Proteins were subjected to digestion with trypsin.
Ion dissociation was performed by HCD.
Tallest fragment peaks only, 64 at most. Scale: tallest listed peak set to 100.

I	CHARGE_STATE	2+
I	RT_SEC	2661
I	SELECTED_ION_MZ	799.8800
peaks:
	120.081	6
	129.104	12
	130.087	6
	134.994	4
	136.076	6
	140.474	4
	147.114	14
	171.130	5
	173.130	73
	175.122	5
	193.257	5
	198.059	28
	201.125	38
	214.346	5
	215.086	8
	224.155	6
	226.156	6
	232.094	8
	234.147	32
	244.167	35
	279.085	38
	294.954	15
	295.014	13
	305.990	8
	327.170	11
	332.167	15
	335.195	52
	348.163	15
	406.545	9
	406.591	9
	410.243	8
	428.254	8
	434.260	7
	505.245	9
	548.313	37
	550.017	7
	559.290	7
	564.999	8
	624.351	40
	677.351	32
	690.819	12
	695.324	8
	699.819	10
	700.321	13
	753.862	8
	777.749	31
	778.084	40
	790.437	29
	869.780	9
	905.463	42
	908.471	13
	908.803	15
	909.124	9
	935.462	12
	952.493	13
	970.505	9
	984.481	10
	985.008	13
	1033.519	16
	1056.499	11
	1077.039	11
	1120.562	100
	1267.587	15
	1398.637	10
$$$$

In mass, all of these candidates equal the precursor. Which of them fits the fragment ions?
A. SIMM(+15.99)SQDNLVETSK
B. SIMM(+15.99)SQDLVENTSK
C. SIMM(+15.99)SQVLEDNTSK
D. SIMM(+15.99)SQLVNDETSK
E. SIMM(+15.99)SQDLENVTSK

E = SIMM(+15.99)SQDLENVTSK. Match counts for b and y ions: 12 for A, 13 for B, 11 for C, 11 for D and 15 for E.

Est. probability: 0.98
Interpreted peaks:
1120.562,y10
173.130,a2
335.195,y3
905.463,y8
279.085,MM(+15.99) internal
201.125,b2
548.313,y5
677.351,y6
234.147,y2
790.437,y7
1033.519,y9
332.167,b3
1267.587,y11
147.114,y1
700.321,y12(2+) 13C
129.104,y1-H2O
690.819,y12-H2O(2+)
1398.637,y12
699.819,y12(2+)
434.260,y4
130.087,y1-NH3